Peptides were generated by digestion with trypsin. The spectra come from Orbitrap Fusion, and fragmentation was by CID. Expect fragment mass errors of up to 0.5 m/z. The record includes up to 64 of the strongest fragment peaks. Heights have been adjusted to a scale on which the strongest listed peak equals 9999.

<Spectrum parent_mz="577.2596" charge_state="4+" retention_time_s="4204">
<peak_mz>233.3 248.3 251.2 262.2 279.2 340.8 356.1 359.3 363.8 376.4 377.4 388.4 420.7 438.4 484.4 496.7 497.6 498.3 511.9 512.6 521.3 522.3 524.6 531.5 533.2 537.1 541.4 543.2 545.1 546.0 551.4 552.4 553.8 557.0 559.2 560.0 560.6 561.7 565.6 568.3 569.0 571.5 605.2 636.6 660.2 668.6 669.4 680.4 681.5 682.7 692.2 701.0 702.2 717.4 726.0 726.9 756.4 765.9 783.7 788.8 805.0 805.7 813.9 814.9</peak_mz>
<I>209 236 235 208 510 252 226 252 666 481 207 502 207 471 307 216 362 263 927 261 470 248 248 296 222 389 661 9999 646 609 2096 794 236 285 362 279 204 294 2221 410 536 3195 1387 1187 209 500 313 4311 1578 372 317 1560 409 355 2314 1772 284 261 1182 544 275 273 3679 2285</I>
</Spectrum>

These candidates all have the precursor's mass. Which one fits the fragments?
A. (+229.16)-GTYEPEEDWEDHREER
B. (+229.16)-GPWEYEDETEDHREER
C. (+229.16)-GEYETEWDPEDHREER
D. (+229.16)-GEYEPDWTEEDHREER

A fits best. Matched b and y fragment ions: 11 for A, 4 for B, 6 for C and 6 for D.

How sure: 98%
Ion assignments:
b2: 388.4
y12^3: 543.2
b3: 551.4
b3 M+1: 552.4
y9^2: 636.6
b4: 680.4
b4 M+1: 681.5
y10^2: 701.0
y12^2: 813.9